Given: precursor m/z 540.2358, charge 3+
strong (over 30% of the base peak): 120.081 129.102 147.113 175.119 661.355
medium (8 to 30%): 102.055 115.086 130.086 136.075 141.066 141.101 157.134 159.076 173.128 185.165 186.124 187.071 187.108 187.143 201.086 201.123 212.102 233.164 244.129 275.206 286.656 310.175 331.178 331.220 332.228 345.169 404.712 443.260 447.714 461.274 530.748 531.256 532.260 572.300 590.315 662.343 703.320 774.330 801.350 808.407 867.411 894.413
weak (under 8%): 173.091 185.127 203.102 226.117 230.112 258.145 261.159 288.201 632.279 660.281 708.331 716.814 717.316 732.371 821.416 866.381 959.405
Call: ADDKETC(triox)FAEEGKK (very likely)
PTMs: trioxidation on C7
Explained intensity: 59%
From protein: Albumin (ALB, P02768)
Position in protein: 585-598
Taxon: Homo sapiens
Measured neutral mass: 1617.686 Da
Residues the ladder does not order: D3-T6
Peaks accounted for:
mz,ion
102.055,immonium E
120.081,immonium F
129.102,y1-H2O
130.086,y1-NH3
147.113,y1
159.076,a2
173.091,AE-CO internal
186.124,GK internal
187.071,b2
201.086,AE internal
244.129,DK internal
258.145,KE internal
275.206,y2
286.656,y5-H2O++
331.178,y6++
332.228,y3
404.712,y7++
443.260,y4-H2O
461.274,y4
572.300,y5-H2O
590.315,y5
660.281,b6
661.355,y6
716.814,y12++
717.316,y12++ 13C
774.330,y13++
808.407,y7
959.405,y8

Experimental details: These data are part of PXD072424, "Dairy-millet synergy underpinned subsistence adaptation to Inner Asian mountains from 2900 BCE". organism=Homo sapiens. Experimental condition: material: dental calculus; extract: EDTA demineralization, FASP tryptic digest. Protease used: trypsin. The mass spectrometer used for acquisition was Q Exactive HF.